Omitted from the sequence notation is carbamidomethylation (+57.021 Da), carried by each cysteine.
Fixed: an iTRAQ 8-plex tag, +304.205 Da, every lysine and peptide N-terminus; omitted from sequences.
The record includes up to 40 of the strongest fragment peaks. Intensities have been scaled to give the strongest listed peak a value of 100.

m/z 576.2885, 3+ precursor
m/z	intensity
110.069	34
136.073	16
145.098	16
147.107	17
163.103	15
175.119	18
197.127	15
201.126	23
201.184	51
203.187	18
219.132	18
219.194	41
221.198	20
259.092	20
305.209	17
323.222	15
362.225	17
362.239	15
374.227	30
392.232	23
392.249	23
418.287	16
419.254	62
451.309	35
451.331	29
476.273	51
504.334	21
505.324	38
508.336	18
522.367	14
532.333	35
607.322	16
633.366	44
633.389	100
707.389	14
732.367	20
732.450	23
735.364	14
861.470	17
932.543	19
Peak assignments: y1 = 175.119, y6 = 732.367, b1 = 362.239, b2 = 476.273, b3 = 607.322, b4 = 735.364
Hits:
- GNMQLFSVDQQR (90%)
Modifications: only the fixed ones
Chemical formula: C66[13C]7H119N22[15N]O23S
Precursor mass error: -19.6 ppm
Stretches of unproven order: L5-F6, S7-Q11

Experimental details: Organism: Arachis hypogaea. Sample details: run type: fraction series; material: shell; extract: high-pH reversed-phase peptide fraction; itraq channels: mixed treatment conditions. Peptides were produced with trypsin as the protease. Spectra were acquired on TripleTOF 5600.